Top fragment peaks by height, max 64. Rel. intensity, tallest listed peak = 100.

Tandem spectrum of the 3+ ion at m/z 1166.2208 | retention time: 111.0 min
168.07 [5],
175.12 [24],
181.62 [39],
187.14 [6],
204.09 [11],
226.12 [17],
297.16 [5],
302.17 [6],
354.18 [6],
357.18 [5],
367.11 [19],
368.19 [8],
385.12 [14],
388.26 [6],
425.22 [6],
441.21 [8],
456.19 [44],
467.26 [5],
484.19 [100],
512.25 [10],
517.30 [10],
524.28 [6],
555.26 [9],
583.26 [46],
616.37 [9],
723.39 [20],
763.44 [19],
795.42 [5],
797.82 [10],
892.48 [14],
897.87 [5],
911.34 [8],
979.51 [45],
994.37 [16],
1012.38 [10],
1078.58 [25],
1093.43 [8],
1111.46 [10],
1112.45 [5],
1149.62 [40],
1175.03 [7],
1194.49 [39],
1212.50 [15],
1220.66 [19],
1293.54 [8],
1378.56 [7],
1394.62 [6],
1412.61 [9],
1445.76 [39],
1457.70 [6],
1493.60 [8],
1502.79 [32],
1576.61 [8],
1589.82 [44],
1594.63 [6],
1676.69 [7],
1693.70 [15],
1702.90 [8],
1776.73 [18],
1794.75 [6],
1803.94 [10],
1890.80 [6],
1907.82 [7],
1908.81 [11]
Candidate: C[+39.9949]PSGVVPAC[+57.0215]HNSEDTVTISGPQAAVSEFVEQLK
Match confidence: 70%
Not ruled out: none
Observed mass: 3495.641 Da
Peak assignments: internal PQ (226.12); internal PQA (297.16); internal TVT (302.17); internal GPQA (354.18); internal VEQ (357.18); b_4-H2O (367.11); internal PQAA (368.19); b_4 (385.12); y_3 (388.26); a_5 (456.19); internal PQAAV (467.26); b_5 (484.19); y_4 (517.30); a_6 (555.26); b_6 (583.26); y_5 (616.37); y_13²⁺ (723.39); y_6 (763.44); y_15²⁺ (795.42); b_15²⁺ (797.82); y_7 (892.48); b_17²⁺ (897.87); y_8 (979.51); y_9 (1078.58); y_10 (1149.62); y_11 (1220.66); b_13 (1378.56); y_13 (1445.76); y_27²⁺ (1457.70); b_14 (1493.60); y_14 (1502.79); b_15-H2O (1576.61); y_15 (1589.82); b_15 (1594.63); b_16-NH3 (1676.69); b_16 (1693.70); y_16 (1702.90); b_17-H2O (1776.73); b_17 (1794.75); y_17 (1803.94); b_18-NH3 (1890.80); b_18 (1907.82)

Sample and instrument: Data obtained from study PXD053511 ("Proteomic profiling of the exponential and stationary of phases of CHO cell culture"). The sample comes from Cricetulus griseus. The digesting enzyme was trypsin. The mass spectrometer used was Orbitrap Eclipse, with HCD as the fragmentation method.